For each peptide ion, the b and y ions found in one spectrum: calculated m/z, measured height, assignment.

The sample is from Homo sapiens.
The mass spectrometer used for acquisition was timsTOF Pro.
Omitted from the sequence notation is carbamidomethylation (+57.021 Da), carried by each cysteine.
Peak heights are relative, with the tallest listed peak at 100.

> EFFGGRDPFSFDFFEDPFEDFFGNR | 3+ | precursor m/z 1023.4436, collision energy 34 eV
• 277.118[57] <b2>
• 564.759[100] <y9²⁺>
• 622.273[95] <y10²⁺>
• 640.320[67] <y5>
• 701.807[60] <b12²⁺>
• 755.347[67] <y6>
• 760.328[77] <y12²⁺>
• 848.875[58] <b14²⁺>
• 913.396[57] <b15²⁺>
• 970.910[62] <b16²⁺>
• 1128.511[54] <y9>
• 1243.538[43] <y10>
• 1372.580[62] <y11>
• 1519.649[14] <y12>

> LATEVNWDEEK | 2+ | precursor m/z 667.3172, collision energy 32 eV
• 286.176[70] <b3>
• 415.219[66] <b4>
• 514.287[49] <b5>
• 520.225[53] <y4>
• 706.304[66] <y5>
• 820.347[45] <y6>
• 919.416[100] <y7>
• 1048.458[37] <y8>
• 1149.506[33] <y9>
• 1220.543[30] <y10>

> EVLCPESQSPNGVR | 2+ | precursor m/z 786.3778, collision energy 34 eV
• 229.118[97] <b2>
• 342.202[94] <b3>
• 502.233[61] <b4>
• 542.305[67] <y5>
• 599.286[68] <b5>
• 629.337[38] <y6>
• 943.419[94] <b8>
• 973.470[19] <y9>
• 1070.522[100] <y10>
• 1230.553[23] <y11>